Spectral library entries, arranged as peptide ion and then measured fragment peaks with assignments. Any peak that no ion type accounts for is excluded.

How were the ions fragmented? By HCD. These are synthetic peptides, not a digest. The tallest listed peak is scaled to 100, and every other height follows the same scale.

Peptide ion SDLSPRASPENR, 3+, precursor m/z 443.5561
- 112.087  9 <imm(R-NH3)>
- 158.092  5 <y1-NH3>
- 173.128  9 <internal LS-CO>
- 175.071  36 <a2>
- 175.119  32 <y1>
- 201.123  20 <internal LS>
- 203.066  29 <b2>
- 229.117  5 <internal DL>
- 254.161  7 <internal PR>
- 272.135  15 <y2-NH3>
- 289.162  57 <y2>
- 298.139  5 <b3-H2O>
- 316.151  4 <b3>
- 406.703  7 <y7-NH3++>
- 412.230  6 <internal SPRA>
- 415.220  4 <y7++>
- 418.202  4 <y3>
- 455.229  31 <y8-NH3++>
- 463.743  58 <y8++>
- 498.748  13 <y9-NH3++>
- 507.259  79 <y9++>
- 515.256  23 <y4>
- 554.796  18 <y10-H2O++>
- 563.801  100 <y10++>
- 602.289  18 <y5>
- 612.807  5 <y11-NH3++>
- 621.314  28 <y11++>
- 638.325  9 <b6-H2O>
- 673.326  33 <y6>
- 812.398  12 <y7-NH3>
- 909.451  14 <y8-NH3>
Reliability: 99%